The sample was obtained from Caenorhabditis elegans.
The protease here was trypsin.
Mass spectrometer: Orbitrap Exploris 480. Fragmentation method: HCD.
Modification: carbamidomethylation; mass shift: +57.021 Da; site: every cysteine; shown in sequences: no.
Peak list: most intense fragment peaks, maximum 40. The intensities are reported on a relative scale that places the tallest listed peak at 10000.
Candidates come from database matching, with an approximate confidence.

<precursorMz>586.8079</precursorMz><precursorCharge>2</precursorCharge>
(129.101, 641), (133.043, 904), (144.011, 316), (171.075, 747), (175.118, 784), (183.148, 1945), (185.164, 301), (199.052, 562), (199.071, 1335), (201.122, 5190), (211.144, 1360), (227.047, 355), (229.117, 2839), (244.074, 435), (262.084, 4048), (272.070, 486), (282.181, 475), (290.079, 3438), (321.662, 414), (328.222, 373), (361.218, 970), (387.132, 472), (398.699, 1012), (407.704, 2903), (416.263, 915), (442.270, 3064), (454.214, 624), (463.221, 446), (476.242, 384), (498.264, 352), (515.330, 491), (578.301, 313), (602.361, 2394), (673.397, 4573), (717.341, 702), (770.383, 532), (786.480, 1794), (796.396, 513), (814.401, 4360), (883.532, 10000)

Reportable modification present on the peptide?
No reportable modification.

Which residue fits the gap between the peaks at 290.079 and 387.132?
Gap 97.053: proline (P), residue mass 97.053.

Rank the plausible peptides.
CEPLASVGAIR (99%)

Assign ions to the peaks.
{"a_1+": 133.043, "y_1+": 175.118, "internal PL-CO": 183.148, "internal PL": 211.144, "a_2+": 262.084, "b_2-H2O+": 272.070, "internal PLA": 282.181, "b_2+": 290.079, "b_3+": 387.132, "y_4+": 416.263, "y_9++": 442.270, "y_5+": 515.330, "y_6+": 602.361, "y_7+": 673.397, "y_8+": 786.480, "y_9+": 883.532}

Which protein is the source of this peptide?
E3 ubiquitin-protein ligase hecd-1 (hecd-1, V6CLA2), residues 1146 to 1156.

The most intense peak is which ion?
The signal at m/z 883.532 is annotated y_9+: the last 9 residues (PLASVGAIR), charge 1+.